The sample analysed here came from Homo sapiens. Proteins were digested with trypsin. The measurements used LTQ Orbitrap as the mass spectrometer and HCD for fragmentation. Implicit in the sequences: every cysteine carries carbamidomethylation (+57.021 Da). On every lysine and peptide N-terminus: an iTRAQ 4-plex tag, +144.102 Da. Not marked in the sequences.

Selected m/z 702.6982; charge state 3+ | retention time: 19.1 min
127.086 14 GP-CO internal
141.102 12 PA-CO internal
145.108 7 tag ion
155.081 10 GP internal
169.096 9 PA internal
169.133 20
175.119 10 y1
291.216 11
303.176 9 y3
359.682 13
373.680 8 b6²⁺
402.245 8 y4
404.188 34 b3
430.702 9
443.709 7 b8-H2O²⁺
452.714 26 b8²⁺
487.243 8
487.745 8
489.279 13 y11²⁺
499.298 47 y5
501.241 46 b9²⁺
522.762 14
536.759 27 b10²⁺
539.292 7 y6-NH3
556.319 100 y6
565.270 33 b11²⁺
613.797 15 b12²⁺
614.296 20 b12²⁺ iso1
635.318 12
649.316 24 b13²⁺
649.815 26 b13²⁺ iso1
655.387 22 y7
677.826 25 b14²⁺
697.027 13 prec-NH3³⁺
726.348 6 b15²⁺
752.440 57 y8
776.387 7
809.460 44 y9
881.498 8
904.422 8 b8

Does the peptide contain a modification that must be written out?
Negative.

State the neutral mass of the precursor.
M = (m/z − 1.00728) × 3 = 2105.073 Da.

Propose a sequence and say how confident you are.
SGDRGETGPAGPAGPVGPVGAR (99%)